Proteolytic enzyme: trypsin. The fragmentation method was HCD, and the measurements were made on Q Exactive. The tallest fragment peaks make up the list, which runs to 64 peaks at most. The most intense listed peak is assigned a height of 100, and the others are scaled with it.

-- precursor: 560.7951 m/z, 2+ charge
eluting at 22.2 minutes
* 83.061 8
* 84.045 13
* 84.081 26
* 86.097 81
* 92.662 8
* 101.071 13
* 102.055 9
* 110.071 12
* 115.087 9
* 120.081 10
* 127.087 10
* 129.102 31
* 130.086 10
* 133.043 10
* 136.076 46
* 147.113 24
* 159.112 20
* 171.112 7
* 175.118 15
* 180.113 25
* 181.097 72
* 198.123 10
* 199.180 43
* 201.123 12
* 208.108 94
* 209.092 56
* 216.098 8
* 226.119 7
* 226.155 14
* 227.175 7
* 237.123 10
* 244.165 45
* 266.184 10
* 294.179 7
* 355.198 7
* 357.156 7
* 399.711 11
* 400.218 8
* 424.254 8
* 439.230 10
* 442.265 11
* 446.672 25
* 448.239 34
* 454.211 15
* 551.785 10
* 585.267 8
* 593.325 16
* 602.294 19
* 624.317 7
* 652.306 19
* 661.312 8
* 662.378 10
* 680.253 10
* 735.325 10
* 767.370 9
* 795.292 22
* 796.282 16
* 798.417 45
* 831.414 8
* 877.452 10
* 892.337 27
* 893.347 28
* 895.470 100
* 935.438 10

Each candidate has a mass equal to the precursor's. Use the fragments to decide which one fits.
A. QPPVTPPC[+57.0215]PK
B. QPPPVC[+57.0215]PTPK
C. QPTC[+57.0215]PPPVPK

Pick B, QPPPVC[+57.0215]PTPK. Matched b and y ions stand at 7 for A, 9 for B and 5 for C.

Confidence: 99%
Labelled peaks: y1 (147.11); y2 (244.17); y4 (442.27); y5 (602.29); y7 (798.42); y7++ (399.71); y8 (895.47); y8++ (448.24); b2 (226.12); y1-H2O (129.10); y1-NH3 (130.09); y2-H2O (226.16); y4-H2O (424.25); y5-NH3 (585.27); y8-H2O (877.45); y8-H2O++ (439.23); b2-H2O (208.11); b2-NH3 (209.09); b6-H2O (661.31); a1 (101.07); a2 (198.12); parent-H2O++ (551.79); int(PPV) (294.18); int(PVC[+57.0215]) (357.16); int(PPVC[+57.0215]) (454.21); imm Q-NH3 (84.05); imm K-NH3 (84.08); imm C(cam) (133.04)